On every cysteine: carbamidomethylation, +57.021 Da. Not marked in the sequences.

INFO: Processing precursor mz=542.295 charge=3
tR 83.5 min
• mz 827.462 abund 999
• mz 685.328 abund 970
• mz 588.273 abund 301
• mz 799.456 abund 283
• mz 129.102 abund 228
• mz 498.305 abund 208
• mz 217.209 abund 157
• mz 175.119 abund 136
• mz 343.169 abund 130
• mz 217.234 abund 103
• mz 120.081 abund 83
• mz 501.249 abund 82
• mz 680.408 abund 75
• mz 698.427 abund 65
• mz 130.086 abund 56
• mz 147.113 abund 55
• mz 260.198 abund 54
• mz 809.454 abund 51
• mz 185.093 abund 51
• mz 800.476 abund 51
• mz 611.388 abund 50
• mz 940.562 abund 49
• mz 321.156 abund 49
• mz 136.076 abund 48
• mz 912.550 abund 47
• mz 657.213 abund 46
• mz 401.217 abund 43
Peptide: IRIDLSEIPSYYR (prob. 99%)
Theoretical neutral mass: 1623.8621 Da
Matched intensity: 74%
Backbone bonds with an ion: 8 of 12
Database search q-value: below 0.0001
Measured neutral mass: 1623.863 Da
Order not fixed by the main ion series: I1-D4
Labelled peaks: 136.076 imm(Y), 175.119 y1, 185.093 int PS, 321.156 y2-NH3, 343.169 y5++, 498.305 b4, 501.249 y3, 588.273 y4, 611.388 b5, 680.408 b6-H2O, 685.328 y5, 698.427 b6, 809.454 b7-H2O, 827.462 b7, 912.550 a8, 940.562 b8

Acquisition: Species: Streptococcus mutans serotype C. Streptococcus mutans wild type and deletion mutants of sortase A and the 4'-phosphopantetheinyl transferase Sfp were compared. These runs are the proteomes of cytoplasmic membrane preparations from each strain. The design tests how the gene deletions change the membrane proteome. Recorded for this sample: material: cytoplasmic membrane; medium: Terleckyj defined medium; genotype: sfp deletion. Digestion enzyme: trypsin. The instrument was Q Exactive HF.